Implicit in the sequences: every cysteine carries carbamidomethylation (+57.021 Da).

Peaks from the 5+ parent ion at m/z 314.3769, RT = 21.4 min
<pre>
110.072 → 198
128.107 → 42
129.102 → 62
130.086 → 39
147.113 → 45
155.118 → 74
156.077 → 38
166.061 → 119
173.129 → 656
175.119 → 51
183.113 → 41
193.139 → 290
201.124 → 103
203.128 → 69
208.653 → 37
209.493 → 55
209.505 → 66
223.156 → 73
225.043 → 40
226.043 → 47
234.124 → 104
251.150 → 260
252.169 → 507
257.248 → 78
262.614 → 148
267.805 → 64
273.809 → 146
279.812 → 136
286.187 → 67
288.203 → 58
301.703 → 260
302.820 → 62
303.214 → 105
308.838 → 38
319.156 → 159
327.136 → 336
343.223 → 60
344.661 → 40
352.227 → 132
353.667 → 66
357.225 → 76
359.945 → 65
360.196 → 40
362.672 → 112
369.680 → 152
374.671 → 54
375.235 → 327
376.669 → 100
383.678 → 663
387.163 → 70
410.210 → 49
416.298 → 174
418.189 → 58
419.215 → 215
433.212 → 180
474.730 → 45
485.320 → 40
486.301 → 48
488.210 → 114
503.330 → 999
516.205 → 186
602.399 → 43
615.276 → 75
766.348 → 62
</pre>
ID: LHN(deam)RDEVTVSLRK (confidence 0.95)
Mods: deamidation on N3 | Molecular formula: C66H114N22O22 | Calculated mass: 1566.8478 Da | Mass error: +0.2 ppm | Bond coverage: 9 of 12 | Species: Cupriavidus necator | Observed mass: 1566.848 Da
Peak annotations: 503.330 (y4), 383.678 (b6 2+), 173.129 (VT-CO internal), 252.169 (y4 2+), 251.150 (b2), 301.703 (y5 2+), 110.072 (imm(H)), 516.205 (N(deam)RDE internal), 433.212 (b7 2+), 416.298 (y3), 319.156 (b5 2+), 352.227 (y6 2+), 303.214 (y2), 201.124 (VT internal), 357.225 (SLR internal), 223.156 (a2), 387.163 (N(deam)RD internal), 286.187 (y2-NH3), 129.102 (y1-H2O), 766.348 (b6), 343.223 (y6-H2O 2+), 374.671 (b6-H2O 2+), 486.301 (y4-NH3), 474.730 (b8-H2O 2+), 147.113 (y1), 602.399 (y5), 183.113 (VT-H2O internal), 485.320 (y4-H2O), 130.086 (y1-NH3), 208.653 (y3 2+)

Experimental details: Taxonomy: Cupriavidus necator H16. The sample: strain: H16 (DSM 428); genome: GCA_000009285.2; material: whole cells; setting: chemostat steady state; medium: minimal medium, ammonium limitation (fructose carbon source); dilution rate: 0.20 per hour. Digested with trypsin. Fragment spectra were generated by HCD and measured on Q Exactive HF.